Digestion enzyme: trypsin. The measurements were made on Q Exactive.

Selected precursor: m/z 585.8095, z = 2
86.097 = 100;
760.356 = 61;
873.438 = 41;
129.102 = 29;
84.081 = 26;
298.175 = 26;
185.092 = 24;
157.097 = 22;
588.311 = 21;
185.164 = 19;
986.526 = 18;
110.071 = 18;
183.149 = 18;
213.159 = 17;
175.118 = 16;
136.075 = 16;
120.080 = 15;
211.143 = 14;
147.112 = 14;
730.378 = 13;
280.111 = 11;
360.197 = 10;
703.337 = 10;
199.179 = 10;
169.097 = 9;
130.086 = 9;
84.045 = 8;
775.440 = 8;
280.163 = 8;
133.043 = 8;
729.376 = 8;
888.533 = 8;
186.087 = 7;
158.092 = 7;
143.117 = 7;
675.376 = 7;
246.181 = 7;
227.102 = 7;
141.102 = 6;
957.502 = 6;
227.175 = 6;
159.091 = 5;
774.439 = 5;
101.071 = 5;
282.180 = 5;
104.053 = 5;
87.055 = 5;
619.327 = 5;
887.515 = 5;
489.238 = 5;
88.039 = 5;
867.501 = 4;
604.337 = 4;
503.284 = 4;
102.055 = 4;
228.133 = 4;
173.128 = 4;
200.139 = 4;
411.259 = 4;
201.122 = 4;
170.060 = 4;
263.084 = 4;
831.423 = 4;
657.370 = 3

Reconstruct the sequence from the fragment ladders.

Neutral precursor mass: 1169.604 Da, from m/z 585.8095 at charge 2+.

Here is the y series, read from the C-terminus and starting from water plus a proton (19.018):
y1 175.118: +156.100 = R
y3 360.197: +185.079 = a gap consistent with A + N, or G + Q
y4 489.238: +129.041 = E
y5 588.311: +99.073 = V
y6 703.337: +115.026 = D
y7 760.356: +57.019 = G
y8 873.438: +113.082 = L/I
y9 986.526: +113.088 = L/I
Step from the last y ion to MH+: 184.09 = a gap consistent with P + S

The b series is read from the N-terminus and starts from a proton (1.007):
b2 185.092: +184.085 = a gap consistent with P + S
b3 298.175: +113.083 = L/I
b4 411.259: +113.084 = L/I

Result: <gap 184.085>LLGDVE<gap 185.079>R, incomplete where a mass is shown. Any L could be I.

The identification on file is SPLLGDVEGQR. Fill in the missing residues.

- SP: calculated 184.085, observed 184.085
- GQ: calculated 185.080, observed 185.079
Peptide mass: 1169.604 Da (calculated).

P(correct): 99%
Explained peaks:
- y1, 175.12
- y3, 360.20
- y4, 489.24
- y5, 588.31
- y6, 703.34
- y7, 760.36
- y8, 873.44
- y9, 986.53
- b2, 185.09
- b3, 298.18
- b4, 411.26
- y1-NH3, 158.09
- b3-H2O, 280.16
- a2, 157.10
- int PL-CO, 183.15
- int GQ, 186.09
- int LL-CO, 199.18
- int PL, 211.14
- int LL, 227.18
- immonium E-H2O, 84.05
- immonium L/I, 86.10
- immonium D, 88.04
- immonium Q, 101.07
- immonium E, 102.06